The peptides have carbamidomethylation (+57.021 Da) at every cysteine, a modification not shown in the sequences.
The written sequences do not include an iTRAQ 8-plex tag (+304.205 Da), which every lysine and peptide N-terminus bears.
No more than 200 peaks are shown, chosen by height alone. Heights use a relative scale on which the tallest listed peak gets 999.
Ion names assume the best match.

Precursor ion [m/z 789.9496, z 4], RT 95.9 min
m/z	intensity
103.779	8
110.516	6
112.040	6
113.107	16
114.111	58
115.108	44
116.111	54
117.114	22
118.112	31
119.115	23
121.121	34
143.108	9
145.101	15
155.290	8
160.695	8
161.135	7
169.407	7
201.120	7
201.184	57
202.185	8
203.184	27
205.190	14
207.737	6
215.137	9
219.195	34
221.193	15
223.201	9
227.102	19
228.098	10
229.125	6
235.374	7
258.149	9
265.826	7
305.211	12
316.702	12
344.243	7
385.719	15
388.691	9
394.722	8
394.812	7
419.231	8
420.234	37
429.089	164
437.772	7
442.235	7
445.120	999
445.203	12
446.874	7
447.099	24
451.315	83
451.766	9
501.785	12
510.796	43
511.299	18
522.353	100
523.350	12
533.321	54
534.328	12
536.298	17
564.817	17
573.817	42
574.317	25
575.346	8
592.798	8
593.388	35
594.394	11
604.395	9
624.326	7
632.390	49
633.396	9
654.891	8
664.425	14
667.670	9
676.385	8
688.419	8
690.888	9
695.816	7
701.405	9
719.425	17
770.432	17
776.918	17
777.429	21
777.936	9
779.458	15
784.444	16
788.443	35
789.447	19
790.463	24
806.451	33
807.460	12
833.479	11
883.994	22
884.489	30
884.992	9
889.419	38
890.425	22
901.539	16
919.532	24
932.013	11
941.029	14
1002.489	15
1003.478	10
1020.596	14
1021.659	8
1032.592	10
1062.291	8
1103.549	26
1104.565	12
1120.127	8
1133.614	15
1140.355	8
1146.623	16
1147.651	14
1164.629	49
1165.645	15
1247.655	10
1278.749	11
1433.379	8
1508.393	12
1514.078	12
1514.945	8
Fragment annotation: y1 = 451.315, y2 = 522.353, y3 = 593.388, y4 = 664.425, y5 = 779.458, y8^2+ = 510.796, y11^2+ = 690.888, y13^2+ = 776.918, y15^2+ = 883.994, y21^3+ = 784.444, b1 = 420.234, b2 = 533.321, b3 = 632.390, b4 = 719.425, b5 = 806.451, b6 = 919.532, b7 = 1020.596, b9 = 1164.629, y6-H2O^2+ = 437.772, y8-H2O^2+ = 501.785, y16-NH3^2+ = 932.013, b4-H2O = 701.405, b6-H2O = 901.539, b9-H2O = 1146.623, a3 = 604.395, internal IGDR = 442.235, whole tag = 305.211, reporter = 113.107, reporter = 114.111, reporter = 115.108, reporter = 116.111, reporter = 117.114, reporter = 118.112, reporter = 119.115, reporter = 121.121, y8^2+ isotope = 511.299, y2 isotope = 523.350, b2 isotope = 534.328, y3 isotope = 594.394, b3 isotope = 633.396, y13^2+ isotope = 777.429, y13^2+ 2nd isotope = 777.936, b5 isotope = 807.460, y15^2+ isotope = 884.489, y15^2+ 2nd isotope = 884.992, b9 isotope = 1165.645
Putative peptide: DLVSSLTSGLLTIGDRFGGALDAAAK
Confidence: 0.99
Modifications: only the fixed ones
Chemical formula: C125[13C]14H234N36[15N]2O44
Precursor mass error: +1.3 ppm
Bond coverage: 17 of 25
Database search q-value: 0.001
Protein: ATP-citrate synthase (Acly, P16638)
Residues whose order the peaks leave open: S8-G9, T12-I13, G14-D15, R16-G18, G19-L21

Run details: Sample species: Rattus rattus. Proteins digested, iTRAQ 8-plex labelled, pooled, fractionated by liquid chromatography (fractions each run separately), analysed by LC-MS/MS on LTQ Orbitrap Velos. Experimental condition: material: INS-1E insulinoma cells; strain: INS-1E. Protease for the digest: trypsin. How were the spectra acquired? On LTQ Orbitrap Velos, using HCD.